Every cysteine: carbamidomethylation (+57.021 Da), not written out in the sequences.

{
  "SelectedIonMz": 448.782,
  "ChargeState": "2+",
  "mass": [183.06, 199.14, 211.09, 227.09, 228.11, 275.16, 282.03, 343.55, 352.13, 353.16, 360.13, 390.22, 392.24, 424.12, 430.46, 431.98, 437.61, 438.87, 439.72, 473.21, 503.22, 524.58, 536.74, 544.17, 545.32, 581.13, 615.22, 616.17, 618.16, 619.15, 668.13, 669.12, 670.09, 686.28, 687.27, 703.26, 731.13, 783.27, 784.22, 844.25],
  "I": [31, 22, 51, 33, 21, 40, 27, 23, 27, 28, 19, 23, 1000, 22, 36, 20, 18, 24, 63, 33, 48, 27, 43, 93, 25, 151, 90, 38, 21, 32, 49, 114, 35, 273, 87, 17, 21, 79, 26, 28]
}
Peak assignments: [(183.06, "a2"), (211.09, "b2"), (282.03, "b3"), (343.55, "y8^2+"), (353.16, "b4"), (360.13, "y4"), (392.24, "y9^2+"), (424.12, "b5"), (439.72, "prec-18^2+"), (473.21, "y5"), (544.17, "y6"), (545.32, "y6 13C"), (615.22, "y7"), (616.17, "y7 13C"), (669.12, "y8-17"), (670.09, "y8-17 13C"), (686.28, "y8"), (687.27, "y8 13C"), (783.27, "y9"), (784.22, "y9 13C")]
Candidate: LPAAAIAAAK
How sure: firm, 99%
Runners-up: -
PTMs: none | Formula: C41H73N11O11 | Share of listed intensity explained: 75% | Backbone bonds with an ion: 6 of 9 | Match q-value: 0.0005 | Protein: Aminotransferase class I/classII large domain-containing protein (KP509_25G051100, A0A8T2RS63) | Residues: 398-407 | Measured neutral mass: 895.549 Da

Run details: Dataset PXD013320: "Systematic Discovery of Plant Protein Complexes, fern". Material from Ceratopteris richardii was analysed. Recorded for this sample: run type: fraction series; material: frond extract; extract: native extract, size exclusion chromatography. The protein sample was treated with trypsin for digestion. Instrument used: Orbitrap Fusion. MS2 resolution: low (0.5 m/z tolerance).